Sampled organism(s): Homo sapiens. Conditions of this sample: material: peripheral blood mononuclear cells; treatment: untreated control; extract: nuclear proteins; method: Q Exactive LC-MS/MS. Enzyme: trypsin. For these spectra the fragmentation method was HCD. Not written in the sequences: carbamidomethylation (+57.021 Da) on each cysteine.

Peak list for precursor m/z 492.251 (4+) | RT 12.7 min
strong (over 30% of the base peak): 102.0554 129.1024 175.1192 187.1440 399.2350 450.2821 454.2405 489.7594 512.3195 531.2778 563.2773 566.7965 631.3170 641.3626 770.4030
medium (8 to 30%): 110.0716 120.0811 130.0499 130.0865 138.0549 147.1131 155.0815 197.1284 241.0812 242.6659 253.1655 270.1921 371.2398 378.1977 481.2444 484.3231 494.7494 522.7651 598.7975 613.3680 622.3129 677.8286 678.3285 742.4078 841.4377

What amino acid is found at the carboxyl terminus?
Arginine [R].

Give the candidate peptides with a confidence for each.
IRELEEAM[+15.9949]AGERDKFR
Est. probability: 99%

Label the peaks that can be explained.
175.1192 y1, 450.2821 y3, 454.2405 y7^2, 489.7594 y8^2, 563.2773 y9^2, 598.7975 y10^2, 270.1921 b2, 399.2350 b3, 512.3195 b4, 641.3626 b5, 770.4030 b6, 841.4377 b7, 481.2444 y8-NH3^2, 531.2778 y9-CH4SO^2, 566.7965 y10-CH4SO^2, 253.1655 b2-NH3, 371.2398 a3, 484.3231 a4, 613.3680 a5, 742.4078 a6, 102.0554 Imm-E, 120.0811 Imm-F

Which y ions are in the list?
y1, y3, y7, y8, y9 and y10.